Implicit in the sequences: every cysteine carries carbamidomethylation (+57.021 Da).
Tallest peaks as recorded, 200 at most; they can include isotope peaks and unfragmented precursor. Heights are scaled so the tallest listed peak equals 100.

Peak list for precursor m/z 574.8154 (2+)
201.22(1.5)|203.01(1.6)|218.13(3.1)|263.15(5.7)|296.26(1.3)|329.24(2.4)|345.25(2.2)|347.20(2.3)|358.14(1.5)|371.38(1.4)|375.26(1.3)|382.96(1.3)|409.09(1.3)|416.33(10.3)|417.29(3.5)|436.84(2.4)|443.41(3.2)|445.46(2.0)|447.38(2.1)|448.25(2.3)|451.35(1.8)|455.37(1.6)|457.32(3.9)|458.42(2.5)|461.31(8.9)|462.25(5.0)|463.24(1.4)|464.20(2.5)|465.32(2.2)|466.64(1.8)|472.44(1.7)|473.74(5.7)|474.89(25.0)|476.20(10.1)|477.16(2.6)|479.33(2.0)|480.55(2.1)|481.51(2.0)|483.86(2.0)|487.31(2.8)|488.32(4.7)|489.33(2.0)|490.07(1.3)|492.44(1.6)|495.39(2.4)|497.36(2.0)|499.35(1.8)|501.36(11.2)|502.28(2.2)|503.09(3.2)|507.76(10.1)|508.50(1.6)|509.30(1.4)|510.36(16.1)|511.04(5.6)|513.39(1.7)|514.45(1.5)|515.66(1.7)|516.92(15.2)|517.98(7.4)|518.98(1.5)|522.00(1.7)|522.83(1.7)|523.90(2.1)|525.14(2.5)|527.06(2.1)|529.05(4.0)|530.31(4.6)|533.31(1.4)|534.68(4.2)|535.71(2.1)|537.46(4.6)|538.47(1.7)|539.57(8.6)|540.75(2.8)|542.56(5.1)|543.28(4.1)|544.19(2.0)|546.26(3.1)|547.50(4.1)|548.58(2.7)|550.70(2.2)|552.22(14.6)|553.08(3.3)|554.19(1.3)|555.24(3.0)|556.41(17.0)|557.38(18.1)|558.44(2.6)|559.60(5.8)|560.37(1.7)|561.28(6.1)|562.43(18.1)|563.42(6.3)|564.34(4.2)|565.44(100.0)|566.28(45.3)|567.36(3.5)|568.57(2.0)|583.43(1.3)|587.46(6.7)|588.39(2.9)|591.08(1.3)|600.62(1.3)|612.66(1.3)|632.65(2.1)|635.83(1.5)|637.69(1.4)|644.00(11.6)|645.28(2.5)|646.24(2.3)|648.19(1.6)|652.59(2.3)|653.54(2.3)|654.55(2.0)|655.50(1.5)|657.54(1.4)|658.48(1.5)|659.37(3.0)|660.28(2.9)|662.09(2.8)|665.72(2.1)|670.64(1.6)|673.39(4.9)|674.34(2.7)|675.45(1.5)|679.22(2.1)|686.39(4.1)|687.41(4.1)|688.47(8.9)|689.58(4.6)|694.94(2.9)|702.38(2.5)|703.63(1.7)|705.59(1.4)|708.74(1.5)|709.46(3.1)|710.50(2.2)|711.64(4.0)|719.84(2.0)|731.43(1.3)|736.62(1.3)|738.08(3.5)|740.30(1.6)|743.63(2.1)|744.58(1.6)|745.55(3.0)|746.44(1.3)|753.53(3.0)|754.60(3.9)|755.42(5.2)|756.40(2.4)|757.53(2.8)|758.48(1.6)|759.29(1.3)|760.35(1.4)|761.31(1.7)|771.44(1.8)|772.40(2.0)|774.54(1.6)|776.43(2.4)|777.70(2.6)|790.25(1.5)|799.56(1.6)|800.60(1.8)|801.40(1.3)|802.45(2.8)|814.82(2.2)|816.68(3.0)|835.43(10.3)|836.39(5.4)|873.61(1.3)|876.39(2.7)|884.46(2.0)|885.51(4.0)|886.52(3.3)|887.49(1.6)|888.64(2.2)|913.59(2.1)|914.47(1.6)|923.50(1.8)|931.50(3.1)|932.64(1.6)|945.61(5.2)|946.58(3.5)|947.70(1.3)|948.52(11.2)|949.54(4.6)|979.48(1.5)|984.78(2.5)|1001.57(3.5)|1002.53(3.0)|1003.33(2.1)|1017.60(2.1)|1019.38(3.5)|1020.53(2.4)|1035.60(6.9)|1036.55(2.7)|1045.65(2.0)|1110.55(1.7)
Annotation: y2 +AK at 218.13, y3 +E at 347.20, y4 +E at 476.20, y6 +LV at 688.47, y7 +M[Oxidation] at 835.43, y8 +L at 948.52, y8++ at 474.89, y9 +S at 1035.60, b4 at 461.31, b6 +LV at 673.39, b7 +E at 802.45, y3-H2O at 329.24, y9-H2O at 1017.60, b5-H2O at 556.41, prec-H2O++ at 565.44, y4 M+1 at 477.16, b6 M+1 at 674.34, y6 M+1 at 689.58, y7 M+1 at 836.39, y8 M+1 at 949.54, y9 M+1 at 1036.55
Assignment: ISLM[Oxidation]LVEEAK (confident, 99%)
Mods: oxidation on M4
Theoretical neutral mass: 1147.6159 Da
Precursor mass error: +0.3 ppm
Bond coverage: 7 of 9
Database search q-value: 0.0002
Protein: S1 motif domain-containing protein (KP509_32G048200, A0A8T2QT36)
Location: 213-222
Residues whose order the peaks leave open: L5-V6, A9-K10

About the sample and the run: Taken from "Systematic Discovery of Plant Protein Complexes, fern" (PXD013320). Source organism: Ceratopteris richardii. Recorded for this sample: run type: fraction series; material: frond extract; extract: native extract, size exclusion chromatography. Digest: trypsin. Acquired on Orbitrap Fusion. MS2 resolution: low (0.5 m/z tolerance).